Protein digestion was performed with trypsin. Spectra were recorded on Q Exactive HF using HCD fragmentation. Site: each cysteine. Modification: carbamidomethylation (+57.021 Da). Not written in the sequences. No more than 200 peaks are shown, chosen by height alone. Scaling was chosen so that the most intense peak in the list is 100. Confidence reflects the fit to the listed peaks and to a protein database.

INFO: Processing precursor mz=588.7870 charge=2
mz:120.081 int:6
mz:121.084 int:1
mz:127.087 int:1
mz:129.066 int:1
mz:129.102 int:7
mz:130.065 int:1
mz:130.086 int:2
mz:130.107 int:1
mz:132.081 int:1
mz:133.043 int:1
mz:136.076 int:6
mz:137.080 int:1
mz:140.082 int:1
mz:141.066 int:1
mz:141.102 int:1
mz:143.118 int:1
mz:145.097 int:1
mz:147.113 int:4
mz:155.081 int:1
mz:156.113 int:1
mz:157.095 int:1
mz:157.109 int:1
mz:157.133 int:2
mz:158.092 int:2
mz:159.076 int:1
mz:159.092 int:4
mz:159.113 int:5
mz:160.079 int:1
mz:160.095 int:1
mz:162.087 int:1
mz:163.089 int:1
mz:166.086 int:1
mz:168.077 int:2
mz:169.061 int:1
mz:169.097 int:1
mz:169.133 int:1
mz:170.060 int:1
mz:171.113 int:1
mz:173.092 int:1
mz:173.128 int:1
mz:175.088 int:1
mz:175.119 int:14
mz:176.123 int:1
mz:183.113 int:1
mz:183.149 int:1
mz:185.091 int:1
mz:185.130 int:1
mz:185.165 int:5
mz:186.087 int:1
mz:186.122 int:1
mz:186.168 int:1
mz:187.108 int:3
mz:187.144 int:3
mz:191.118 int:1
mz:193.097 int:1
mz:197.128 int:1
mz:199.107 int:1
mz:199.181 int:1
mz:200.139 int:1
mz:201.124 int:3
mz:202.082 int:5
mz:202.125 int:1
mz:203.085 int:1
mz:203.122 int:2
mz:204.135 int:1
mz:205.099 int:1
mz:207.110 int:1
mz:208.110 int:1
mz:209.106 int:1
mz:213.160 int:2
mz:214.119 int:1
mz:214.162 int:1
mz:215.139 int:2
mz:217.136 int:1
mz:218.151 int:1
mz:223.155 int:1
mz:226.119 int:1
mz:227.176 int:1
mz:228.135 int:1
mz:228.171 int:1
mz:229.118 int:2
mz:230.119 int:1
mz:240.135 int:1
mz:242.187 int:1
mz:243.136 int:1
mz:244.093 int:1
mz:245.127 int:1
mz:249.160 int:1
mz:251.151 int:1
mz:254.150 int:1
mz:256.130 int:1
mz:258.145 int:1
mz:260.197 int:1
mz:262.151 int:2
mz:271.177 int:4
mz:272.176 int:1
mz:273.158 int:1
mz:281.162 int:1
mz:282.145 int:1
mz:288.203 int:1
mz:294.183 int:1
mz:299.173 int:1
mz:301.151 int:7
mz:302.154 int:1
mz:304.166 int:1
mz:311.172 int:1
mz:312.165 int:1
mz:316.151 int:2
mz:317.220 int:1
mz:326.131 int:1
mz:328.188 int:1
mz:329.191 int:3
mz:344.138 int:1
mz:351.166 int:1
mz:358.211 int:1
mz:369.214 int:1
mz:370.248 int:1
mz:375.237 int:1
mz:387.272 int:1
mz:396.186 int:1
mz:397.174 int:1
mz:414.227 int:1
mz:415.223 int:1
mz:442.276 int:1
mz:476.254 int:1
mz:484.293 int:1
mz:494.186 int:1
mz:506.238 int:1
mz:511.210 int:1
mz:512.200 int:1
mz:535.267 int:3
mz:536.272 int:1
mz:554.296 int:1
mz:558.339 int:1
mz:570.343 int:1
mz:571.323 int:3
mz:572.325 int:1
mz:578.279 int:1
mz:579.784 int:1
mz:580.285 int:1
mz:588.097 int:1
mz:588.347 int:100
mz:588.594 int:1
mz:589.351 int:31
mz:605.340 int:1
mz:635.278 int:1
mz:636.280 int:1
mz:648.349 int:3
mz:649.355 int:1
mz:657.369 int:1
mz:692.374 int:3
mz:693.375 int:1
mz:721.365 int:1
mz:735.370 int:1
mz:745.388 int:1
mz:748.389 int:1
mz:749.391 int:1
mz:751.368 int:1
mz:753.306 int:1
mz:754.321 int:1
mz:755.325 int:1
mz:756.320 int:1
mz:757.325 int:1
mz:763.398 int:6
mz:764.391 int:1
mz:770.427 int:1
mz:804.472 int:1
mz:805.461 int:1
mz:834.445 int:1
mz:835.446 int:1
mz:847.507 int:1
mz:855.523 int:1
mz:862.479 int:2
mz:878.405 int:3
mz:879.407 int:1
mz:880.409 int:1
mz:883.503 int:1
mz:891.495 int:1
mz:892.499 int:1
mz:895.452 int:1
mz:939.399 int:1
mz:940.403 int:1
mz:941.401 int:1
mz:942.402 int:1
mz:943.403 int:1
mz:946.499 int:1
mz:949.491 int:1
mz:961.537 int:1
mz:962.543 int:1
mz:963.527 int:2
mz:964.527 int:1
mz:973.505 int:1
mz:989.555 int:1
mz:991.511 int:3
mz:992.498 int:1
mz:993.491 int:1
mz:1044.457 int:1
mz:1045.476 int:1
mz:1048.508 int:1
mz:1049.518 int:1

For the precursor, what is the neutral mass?
1175.559 Da, calculated as (m/z − 1.00728) × 2.

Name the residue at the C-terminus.
It is arginine (R).

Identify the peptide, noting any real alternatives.
QGLDDLCISR
Confidence: 0.99

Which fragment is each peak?
y1	175.119
y2	262.151
y3	375.237
y4	535.267
y5	648.349
y7	878.405
y9	1048.508
b2	186.087
b3	299.173
y1-H2O	157.109
y2-NH3	245.127
y3-NH3	358.211
b2-H2O	168.077
b2-NH3	169.061
b3-H2O	281.162
b3-NH3	282.145
b4-H2O	396.186
b4-NH3	397.174
b5-H2O	511.210
b5-NH3	512.200
a2	158.092
a3	271.177
p-H2O(2+)	579.784
imm(C(cam))	133.043
y1 M+1	176.123
y4 M+1	536.272
p-H2O(2+) M+1	580.285
y5 M+1	649.355
y7 M+1	879.407
y7 M+2	880.409
y9 M+1	1049.518
Likely also present: SVEVASYIPGR [z=2] - b2 187.108, b3 316.151, y3 329.191, y4 442.276, y5 605.340, y6 692.374, y8 862.479